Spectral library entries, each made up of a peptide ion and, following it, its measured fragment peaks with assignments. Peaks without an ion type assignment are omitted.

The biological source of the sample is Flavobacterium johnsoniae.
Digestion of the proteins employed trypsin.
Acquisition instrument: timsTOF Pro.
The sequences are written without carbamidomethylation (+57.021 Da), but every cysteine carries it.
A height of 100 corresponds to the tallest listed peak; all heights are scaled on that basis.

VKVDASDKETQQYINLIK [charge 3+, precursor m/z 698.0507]
277.156   2 [int. YI]; 327.237   4 [b3];
487.323   2 [y4]; 513.297   1 [b5];
715.368   1 [b7]; 763.468   2 [y6];
826.440   2 [b8-NH3]; 891.530   2 [y7];
1019.587   1 [y8]; 1650.869   4 [y14];
1748.889   3 [y15-NH3]; 1765.892   10 [y15];
1815.916   16 [b16-NH3]; 1832.922   3 [b16];
1864.973   56 [y16]; 1946.024   4 [b17];
1993.061   16 [y17]; 2092.135   100 [precursor]
Probability: 0.99

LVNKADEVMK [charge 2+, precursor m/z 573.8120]
278.148   6 [y2]; 435.237   2 [b8 2+];
506.260   4 [y4]; 565.297   3 [precursor-NH3 2+];
621.295   9 [y5]; 641.359   2 [b6];
692.331   25 [y6]; 770.413   9 [b7];
820.421   4 [y7]; 851.464   2 [b8-H2O];
869.481   6 [b8]; 934.466   46 [y8];
1000.507   4 [b9]; 1033.535   26 [y9];
1146.618   100 [precursor]
Probability: 0.99